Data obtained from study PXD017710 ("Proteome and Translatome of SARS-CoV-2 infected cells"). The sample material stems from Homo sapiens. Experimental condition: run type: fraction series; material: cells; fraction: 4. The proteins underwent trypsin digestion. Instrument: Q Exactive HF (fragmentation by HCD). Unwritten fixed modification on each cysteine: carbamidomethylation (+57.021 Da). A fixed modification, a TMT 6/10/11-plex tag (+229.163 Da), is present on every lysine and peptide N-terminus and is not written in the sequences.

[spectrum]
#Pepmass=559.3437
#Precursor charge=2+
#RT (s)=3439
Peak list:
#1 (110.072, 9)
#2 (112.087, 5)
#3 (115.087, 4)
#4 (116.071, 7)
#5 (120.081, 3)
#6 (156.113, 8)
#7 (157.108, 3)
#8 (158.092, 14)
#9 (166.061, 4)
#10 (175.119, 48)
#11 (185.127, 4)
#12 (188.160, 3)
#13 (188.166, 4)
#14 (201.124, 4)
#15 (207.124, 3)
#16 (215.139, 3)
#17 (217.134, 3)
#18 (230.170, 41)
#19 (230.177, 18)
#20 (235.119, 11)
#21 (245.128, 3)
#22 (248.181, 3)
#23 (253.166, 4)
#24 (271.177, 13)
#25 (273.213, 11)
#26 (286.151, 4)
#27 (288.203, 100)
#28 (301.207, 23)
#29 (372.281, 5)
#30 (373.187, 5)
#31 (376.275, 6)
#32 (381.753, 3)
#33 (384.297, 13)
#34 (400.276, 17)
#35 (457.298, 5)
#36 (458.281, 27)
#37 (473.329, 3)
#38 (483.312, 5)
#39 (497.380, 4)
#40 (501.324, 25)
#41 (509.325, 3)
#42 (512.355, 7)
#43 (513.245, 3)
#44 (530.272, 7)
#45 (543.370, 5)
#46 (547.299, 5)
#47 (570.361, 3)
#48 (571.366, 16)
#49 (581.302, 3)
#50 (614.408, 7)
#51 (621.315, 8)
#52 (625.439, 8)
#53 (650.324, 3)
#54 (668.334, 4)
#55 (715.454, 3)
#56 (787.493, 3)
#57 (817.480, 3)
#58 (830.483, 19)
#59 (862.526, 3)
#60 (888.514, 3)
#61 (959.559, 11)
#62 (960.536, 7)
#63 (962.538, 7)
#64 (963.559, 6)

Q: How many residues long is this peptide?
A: It contains 8 residues.

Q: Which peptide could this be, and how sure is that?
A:
- AVTITDLR, 99%

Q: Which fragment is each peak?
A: 175.119 [y1], 288.203 [y2], 817.480 [y7], 301.207 [b1], 400.276 [b2], 501.324 [b3], 614.408 [b4], 715.454 [b5], 830.483 [b6], 157.108 [y1-H2O], 158.092 [y1-NH3], 271.177 [y2-NH3], 483.312 [b3-H2O], 273.213 [a1], 372.281 [a2], 473.329 [a3], 201.124 [int(VT)], 215.139 [int(TI)], 112.087 [imm. R-NH3], 230.170 [whole tag]

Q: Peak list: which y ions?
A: y1, y2 and y7.

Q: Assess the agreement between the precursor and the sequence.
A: Using the theoretical m/z of 559.3426, one obtains an error of +2.0 ppm.

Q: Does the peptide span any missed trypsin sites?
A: Missed cleavages: none.